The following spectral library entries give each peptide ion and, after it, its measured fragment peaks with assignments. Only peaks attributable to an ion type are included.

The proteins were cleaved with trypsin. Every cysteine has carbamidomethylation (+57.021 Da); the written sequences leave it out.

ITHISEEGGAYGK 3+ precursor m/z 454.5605
102.055, 471 (imm. E)
110.071, 762 (imm. H)
129.102, 729 (y1-H2O)
130.086, 291 (y1-NH3)
136.075, 1000 (imm. Y)
147.113, 587 (y1)
186.123, 422 (y2-H2O)
197.128, 91 (b2-H2O)
204.134, 793 (y2)
334.187, 169 (b3-H2O)
352.197, 790 (b3)
367.197, 755 (y3)
438.234, 200 (y4)
439.230, 129 (internal THIS)
465.281, 180 (b4)
495.255, 314 (y5)
534.304, 149 (b5-H2O)
552.275, 664 (y6)
663.346, 121 (b6-H2O)
681.316, 119 (y7)
681.361, 84 (b6)
1010.476, 87 (y10)
Confidence: 0.99

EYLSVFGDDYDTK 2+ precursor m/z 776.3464
120.081, 140 (imm. F)
129.102, 109 (y1-H2O)
130.086, 43 (y1-NH3)
136.076, 270 (imm. Y)
147.113, 88 (y1)
159.113, 78 (internal SV-CO)
173.128, 70 (internal LS-CO)
183.113, 161 (internal LS-H2O)
187.107, 54 (internal SV)
201.123, 116 (internal LS)
230.149, 51 (y2-H2O)
248.160, 302 (y2)
265.118, 942 (a2)
275.102, 186 (b2-H2O)
279.097, 37 (internal DY)
288.082, 37 (internal GDD)
293.113, 691 (b2)
363.187, 180 (y3)
388.186, 173 (b3-H2O)
394.124, 32 (internal DDY)
406.196, 99 (b3)
435.149, 106 (internal FGDD)
475.218, 259 (b4-H2O)
526.250, 241 (y4)
574.287, 45 (b5-H2O)
641.276, 193 (y5)
756.305, 103 (y6)
813.324, 617 (y7)
942.382, 78 (y8-H2O)
960.392, 1000 (y8)
1059.461, 281 (y9)
1128.478, 48 (y10-H2O)
1146.492, 532 (y10)
1259.576, 151 (y11)
Confidence: 0.99

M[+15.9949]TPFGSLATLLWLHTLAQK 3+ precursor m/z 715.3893
104.053, 231 (imm. M)
110.072, 376 (imm. H)
120.081, 881 (imm. F)
129.102, 572 (y1-H2O)
130.086, 459 (y1-NH3)
147.113, 856 (y1)
159.092, 556 (imm. W)
221.095, 1000 (a2)
249.090, 873 (b2)
258.145, 249 (y2-NH3)
302.149, 228 (internal PFG)
346.208, 230 (y3)
560.340, 377 (y5)
697.399, 777 (y6)
810.481, 615 (y7)
826.478, 234 (y15 2+)
826.981, 298 (y15 2+ 13C)
900.016, 255 (y16 2+)
900.523, 308 (y16 2+ 13C)
948.539, 399 (y17 2+)
996.560, 774 (y8)
1109.649, 538 (y9)
1222.736, 245 (y10)
1323.774, 294 (y11)
1394.813, 244 (y12)
Confidence: 0.99